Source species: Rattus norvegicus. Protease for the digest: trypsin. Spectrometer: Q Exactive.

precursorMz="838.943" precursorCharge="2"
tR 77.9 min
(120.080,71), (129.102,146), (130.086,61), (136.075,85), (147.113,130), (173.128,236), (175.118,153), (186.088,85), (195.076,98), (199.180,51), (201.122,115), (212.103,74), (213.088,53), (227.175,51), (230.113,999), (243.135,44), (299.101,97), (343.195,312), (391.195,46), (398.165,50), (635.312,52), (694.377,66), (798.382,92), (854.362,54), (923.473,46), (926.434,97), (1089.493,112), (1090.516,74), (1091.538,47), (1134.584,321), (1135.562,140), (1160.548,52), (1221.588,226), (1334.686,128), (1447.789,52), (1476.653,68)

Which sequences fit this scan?
* TQILSPNTQGELTFK, probability 99%

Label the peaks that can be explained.
| m/z | ion |
|---|---|
| 147.113 | y(1) |
| 694.377 | y(6) |
| 923.473 | y(8) |
| 1134.584 | y(10) |
| 1221.588 | y(11) |
| 1334.686 | y(12) |
| 1447.789 | y(13) |
| 230.113 | b(2) |
| 343.195 | b(3) |
| 129.102 | y(1)-H2O |
| 130.086 | y(1)-NH3 |
| 212.103 | b(2)-H2O |
| 213.088 | b(2)-NH3 |
| 173.128 | internal LS-CO |
| 186.088 | internal QG |
| 199.180 | internal IL-CO |
| 201.122 | internal LS |
| 227.175 | internal IL |
| 243.135 | internal EL |
| 120.080 | Imm-F |

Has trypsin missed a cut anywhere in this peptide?
None were missed.